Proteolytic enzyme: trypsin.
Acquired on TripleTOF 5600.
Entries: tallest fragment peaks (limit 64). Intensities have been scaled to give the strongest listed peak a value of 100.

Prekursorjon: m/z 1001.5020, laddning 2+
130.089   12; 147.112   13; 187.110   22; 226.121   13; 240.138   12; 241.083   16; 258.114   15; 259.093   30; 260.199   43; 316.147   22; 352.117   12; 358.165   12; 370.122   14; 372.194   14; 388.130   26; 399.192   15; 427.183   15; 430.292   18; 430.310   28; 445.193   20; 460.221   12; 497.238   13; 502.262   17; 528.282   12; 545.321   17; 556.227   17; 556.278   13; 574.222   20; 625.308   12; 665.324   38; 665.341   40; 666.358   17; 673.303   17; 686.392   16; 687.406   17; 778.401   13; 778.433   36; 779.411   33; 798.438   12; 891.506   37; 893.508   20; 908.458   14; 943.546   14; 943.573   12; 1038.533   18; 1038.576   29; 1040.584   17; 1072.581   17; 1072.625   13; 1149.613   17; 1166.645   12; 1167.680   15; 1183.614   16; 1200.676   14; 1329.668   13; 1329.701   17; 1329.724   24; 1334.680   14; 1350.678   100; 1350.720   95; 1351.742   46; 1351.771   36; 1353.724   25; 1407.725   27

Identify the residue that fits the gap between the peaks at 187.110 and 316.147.
The residue matching the gap of 129.037 is glutamate (E), residue mass 129.043.

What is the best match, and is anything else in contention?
{"SVEEEVEQEKQAADGIIK": "99%"}

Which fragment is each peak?
y1 (147.11), b2 (187.11), y2 (260.20), b3 (316.15), b4-H2O (427.18), y4 (430.31), b4 (445.19), y10-NH3++ (528.28), y5 (545.32), b5-H2O (556.23), y12++ (665.34), b6 (673.30), y7 (687.41), y14++ (779.41), y8-NH3 (798.44), y16++ (908.46), y9 (943.55), y10 (1072.58), y11-NH3 (1183.61), y11 (1200.68), y12 (1329.70)

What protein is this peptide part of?
Intraflagellar transport protein 74 homolog (Ift74, Q8BKE9), residues 203 to 220.

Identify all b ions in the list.
b2, b3, b4 and b6.